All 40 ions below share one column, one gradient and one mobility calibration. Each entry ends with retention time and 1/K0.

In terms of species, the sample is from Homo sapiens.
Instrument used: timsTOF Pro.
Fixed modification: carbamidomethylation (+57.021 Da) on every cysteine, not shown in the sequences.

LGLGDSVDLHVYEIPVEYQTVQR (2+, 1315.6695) RT 83.0 min; 1/K0 = 1.346
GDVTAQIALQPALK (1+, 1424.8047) RT 58.7 min; 1/K0 = 0.897
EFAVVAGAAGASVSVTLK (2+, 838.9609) RT 115.0 min; 1/K0 = 1.076
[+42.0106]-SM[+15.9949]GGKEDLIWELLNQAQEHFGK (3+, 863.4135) RT 92.7 min; 1/K0 = 1.078
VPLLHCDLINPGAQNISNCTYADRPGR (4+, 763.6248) RT 58.5 min; 1/K0 = 1.005
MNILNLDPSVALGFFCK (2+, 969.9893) RT 106.1 min; 1/K0 = 1.179
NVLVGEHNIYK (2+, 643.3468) RT 34.1 min; 1/K0 = 0.974
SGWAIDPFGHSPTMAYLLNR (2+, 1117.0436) RT 88.3 min; 1/K0 = 1.267
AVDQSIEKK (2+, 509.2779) RT 6.6 min; 1/K0 = 0.853
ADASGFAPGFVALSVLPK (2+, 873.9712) RT 93.6 min; 1/K0 = 1.158
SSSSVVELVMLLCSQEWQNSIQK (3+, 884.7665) RT 105.3 min; 1/K0 = 0.997
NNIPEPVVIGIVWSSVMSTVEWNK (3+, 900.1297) RT 114.2 min; 1/K0 = 1.143
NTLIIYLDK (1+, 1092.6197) RT 61.2 min; 1/K0 = 0.850
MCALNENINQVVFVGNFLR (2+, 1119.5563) RT 95.6 min; 1/K0 = 1.242
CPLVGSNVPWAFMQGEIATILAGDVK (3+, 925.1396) RT 112.0 min; 1/K0 = 1.132
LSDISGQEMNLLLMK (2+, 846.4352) RT 79.2 min; 1/K0 = 1.108
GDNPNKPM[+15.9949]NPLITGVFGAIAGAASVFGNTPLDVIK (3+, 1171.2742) RT 112.6 min; 1/K0 = 1.135
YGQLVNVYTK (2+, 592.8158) RT 43.2 min; 1/K0 = 0.937
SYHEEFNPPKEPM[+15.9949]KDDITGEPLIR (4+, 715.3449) RT 49.4 min; 1/K0 = 0.954
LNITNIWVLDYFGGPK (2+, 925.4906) RT 104.2 min; 1/K0 = 1.132
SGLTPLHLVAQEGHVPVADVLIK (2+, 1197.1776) RT 77.4 min; 1/K0 = 1.337
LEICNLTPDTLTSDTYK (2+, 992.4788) RT 71.1 min; 1/K0 = 1.184
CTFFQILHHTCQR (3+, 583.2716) RT 47.3 min; 1/K0 = 0.867
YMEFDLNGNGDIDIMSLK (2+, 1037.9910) RT 90.2 min; 1/K0 = 1.204
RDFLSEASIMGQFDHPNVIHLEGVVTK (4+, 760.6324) RT 81.4 min; 1/K0 = 0.969
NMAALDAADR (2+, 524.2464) RT 32.4 min; 1/K0 = 0.848
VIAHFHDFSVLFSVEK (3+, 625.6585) RT 71.5 min; 1/K0 = 0.884
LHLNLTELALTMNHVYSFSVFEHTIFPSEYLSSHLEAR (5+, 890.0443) RT 104.2 min; 1/K0 = 1.106
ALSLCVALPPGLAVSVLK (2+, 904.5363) RT 99.9 min; 1/K0 = 1.174
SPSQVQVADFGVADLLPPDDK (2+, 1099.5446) RT 84.8 min; 1/K0 = 1.244
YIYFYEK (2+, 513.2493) RT 47.7 min; 1/K0 = 0.868
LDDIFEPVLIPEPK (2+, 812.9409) RT 88.5 min; 1/K0 = 1.072
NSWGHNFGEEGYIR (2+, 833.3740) RT 45.0 min; 1/K0 = 1.077
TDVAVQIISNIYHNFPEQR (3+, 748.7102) RT 91.4 min; 1/K0 = 0.940
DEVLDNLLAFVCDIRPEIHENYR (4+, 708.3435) RT 104.8 min; 1/K0 = 0.907
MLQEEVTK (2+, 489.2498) RT 26.5 min; 1/K0 = 0.842
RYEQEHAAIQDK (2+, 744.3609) RT 14.4 min; 1/K0 = 1.001
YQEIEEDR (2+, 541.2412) RT 22.6 min; 1/K0 = 0.888
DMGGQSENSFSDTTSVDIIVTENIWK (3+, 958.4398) RT 98.1 min; 1/K0 = 1.146
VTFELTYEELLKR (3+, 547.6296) RT 73.7 min; 1/K0 = 0.831